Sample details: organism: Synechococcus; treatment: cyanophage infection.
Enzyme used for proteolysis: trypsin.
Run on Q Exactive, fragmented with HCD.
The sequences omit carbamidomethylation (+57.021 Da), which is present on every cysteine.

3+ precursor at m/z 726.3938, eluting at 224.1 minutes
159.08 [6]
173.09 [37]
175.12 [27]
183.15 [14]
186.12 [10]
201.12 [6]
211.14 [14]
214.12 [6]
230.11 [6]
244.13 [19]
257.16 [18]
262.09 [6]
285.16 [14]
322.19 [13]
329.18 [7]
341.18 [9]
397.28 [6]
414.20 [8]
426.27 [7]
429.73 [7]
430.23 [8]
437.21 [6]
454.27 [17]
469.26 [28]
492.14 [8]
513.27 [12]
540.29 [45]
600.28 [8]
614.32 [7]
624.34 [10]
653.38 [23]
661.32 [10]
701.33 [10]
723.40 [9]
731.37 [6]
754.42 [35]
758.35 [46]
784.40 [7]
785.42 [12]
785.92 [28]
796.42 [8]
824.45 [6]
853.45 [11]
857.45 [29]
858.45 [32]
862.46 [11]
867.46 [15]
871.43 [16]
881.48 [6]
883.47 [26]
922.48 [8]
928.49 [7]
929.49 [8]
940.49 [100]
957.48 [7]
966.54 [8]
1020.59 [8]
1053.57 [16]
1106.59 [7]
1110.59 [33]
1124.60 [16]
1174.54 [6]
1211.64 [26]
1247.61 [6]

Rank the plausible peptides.
TAAPLPSTGAVTGLGETLAFFR (confidence 0.99)

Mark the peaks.
175.12  y1 +R
322.19  y2 +F
469.26  y3 +F
540.29  y4 +A
653.38  y5 +L
754.42  y6 +T
883.47  y7 +E
940.49  y8 +G
1053.57  y9 +L
1110.59  y10 +G
1211.64  y11 +T
862.46  y17++
173.09  b2 +TA
244.13  b3 +A
341.18  b4 +P
454.27  b5 +L
796.42  b9
867.46  b10 +A
1124.60  b13 +VTG
922.48  y8-H2O
853.45  y17-H2O++
1106.59  b13-H2O
426.27  a5
159.08  int TG
183.15  int PL-CO
201.12  int VT
211.14  int PL
230.11  int TGA
329.18  int TGAV
414.20  int PSTGA
513.27  int PSTGAV

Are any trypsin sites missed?
Zero missed sites.

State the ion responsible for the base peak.
The ion at m/z 940.49 is y8, corresponding to the last 8 residues (GETLAFFR), charge 1+.

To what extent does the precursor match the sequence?
The m/z should be 726.3915 in theory, so the error is +3.1 ppm.

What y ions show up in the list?
y1, y2, y3, y4, y5, y6, y7, y8, y9, y10, y11 and y17.